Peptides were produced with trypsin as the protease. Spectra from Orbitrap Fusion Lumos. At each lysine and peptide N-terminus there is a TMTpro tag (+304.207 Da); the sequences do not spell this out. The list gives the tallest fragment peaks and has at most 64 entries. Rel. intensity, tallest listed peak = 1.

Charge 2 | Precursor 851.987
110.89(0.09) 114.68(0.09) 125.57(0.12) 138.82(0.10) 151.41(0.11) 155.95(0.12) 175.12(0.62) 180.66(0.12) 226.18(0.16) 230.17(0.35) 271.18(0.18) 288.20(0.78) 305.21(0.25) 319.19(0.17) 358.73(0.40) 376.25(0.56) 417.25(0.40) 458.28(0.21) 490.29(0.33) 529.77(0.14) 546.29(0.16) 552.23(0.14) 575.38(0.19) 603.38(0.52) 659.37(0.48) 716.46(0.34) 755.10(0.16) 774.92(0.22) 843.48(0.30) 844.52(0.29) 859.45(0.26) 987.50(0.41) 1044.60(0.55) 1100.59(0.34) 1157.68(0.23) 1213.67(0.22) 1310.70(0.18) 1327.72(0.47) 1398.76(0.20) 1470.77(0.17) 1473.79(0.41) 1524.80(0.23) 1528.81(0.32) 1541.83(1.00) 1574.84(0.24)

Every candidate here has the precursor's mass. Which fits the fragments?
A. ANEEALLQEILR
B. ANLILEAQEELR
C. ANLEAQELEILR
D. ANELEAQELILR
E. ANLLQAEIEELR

Answer: E, ANLLQAEIEELR.

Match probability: 99%
Interpreted peaks:
m/z 175.12: y1 +R
m/z 288.20: y2 +L
m/z 417.25: y3 +E
m/z 546.29: y4 +E
m/z 659.37: y5 +I
m/z 859.45: y7 +AE
m/z 987.50: y8 +Q
m/z 1100.59: y9 +L
m/z 1213.67: y10 +L
m/z 1327.72: y11 +N
m/z 376.25: b1 +A
m/z 490.29: b2 +N
m/z 603.38: b3 +L
m/z 716.46: b4 +L
m/z 844.52: b5 +Q
m/z 1044.60: b7 +AE
m/z 1157.68: b8 +I
m/z 271.18: y2-NH3
m/z 1310.70: y11-NH3
m/z 575.38: a3
m/z 843.48: parent-NH3++
m/z 305.21: cleaved tag